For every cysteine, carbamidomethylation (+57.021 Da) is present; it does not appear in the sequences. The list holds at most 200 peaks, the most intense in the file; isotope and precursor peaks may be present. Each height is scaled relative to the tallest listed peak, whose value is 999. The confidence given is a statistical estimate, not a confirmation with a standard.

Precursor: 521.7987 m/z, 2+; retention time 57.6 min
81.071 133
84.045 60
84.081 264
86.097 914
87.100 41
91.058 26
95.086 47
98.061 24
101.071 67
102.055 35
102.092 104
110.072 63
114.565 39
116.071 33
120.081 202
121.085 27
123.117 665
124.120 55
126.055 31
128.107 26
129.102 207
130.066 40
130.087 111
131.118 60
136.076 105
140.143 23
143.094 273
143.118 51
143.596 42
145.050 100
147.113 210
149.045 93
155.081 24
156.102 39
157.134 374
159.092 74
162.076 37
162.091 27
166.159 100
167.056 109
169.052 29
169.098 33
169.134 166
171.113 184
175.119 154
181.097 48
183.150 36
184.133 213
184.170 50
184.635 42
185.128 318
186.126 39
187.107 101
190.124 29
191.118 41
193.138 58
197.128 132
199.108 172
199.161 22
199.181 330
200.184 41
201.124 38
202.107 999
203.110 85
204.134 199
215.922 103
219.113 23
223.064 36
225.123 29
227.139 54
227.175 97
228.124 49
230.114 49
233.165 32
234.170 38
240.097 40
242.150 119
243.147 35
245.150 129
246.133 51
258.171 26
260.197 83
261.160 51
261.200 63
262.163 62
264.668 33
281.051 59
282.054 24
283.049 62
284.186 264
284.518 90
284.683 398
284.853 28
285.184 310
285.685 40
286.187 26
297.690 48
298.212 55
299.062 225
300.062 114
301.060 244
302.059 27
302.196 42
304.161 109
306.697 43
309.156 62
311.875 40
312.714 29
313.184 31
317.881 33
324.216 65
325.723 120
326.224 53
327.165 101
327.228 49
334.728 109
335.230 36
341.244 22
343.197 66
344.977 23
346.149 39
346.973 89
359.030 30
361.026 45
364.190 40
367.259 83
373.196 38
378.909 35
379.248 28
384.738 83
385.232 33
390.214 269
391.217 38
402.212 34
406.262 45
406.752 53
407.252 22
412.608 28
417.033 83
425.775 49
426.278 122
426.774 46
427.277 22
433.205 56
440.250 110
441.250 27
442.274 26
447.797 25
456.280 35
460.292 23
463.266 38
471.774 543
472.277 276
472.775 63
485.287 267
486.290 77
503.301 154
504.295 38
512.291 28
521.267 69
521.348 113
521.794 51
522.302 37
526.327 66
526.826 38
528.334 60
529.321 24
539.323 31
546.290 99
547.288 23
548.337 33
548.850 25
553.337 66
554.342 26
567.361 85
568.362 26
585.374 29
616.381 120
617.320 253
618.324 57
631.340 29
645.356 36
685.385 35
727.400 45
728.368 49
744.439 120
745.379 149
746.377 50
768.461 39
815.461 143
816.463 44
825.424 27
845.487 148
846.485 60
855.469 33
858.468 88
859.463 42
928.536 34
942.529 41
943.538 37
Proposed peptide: ALLQALEER
Match probability: 99%
PTMs: none; Monoisotopic mass: 1041.5819 Da; Share of listed intensity explained: 17%; Bond coverage: 7 of 8; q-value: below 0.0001; Organism: Mus musculus; Neutral mass: 1041.583 Da; Residues the ladder does not order: A1-L2
Assignments:
175.12	y1
304.16	y2
433.21	y3
546.29	y4
617.32	y5
745.38	y6
373.20	y6²⁺
858.47	y7
185.13	b2
298.21	b3
426.28	b4
728.37	y6-NH3
364.19	y6-H2O²⁺
157.13	a2
84.05	Imm-E-H2O
86.10	Imm-L/I
101.07	Imm-Q
102.06	Imm-E
87.10	Imm-L/I isotope
427.28	b4 isotope
618.32	y5 isotope
746.38	y6 isotope
Likely interfering peptide: VPTQIIWGK (2+, m/z 521.31): y1 147.11, b2 197.13, y2 204.13, y3 390.21, y4 503.30, y5 616.38, y6 744.44, y7 845.49

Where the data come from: The analysed material came from Mus musculus. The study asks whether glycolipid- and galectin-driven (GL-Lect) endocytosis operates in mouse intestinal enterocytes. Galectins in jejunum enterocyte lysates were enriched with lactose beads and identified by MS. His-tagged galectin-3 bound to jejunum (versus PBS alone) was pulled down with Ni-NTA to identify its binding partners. Recorded for this sample: strain: C57BL/6; material: jejunum enterocytes. Proteolysis was carried out with trypsin. Precursor fragmentation: HCD.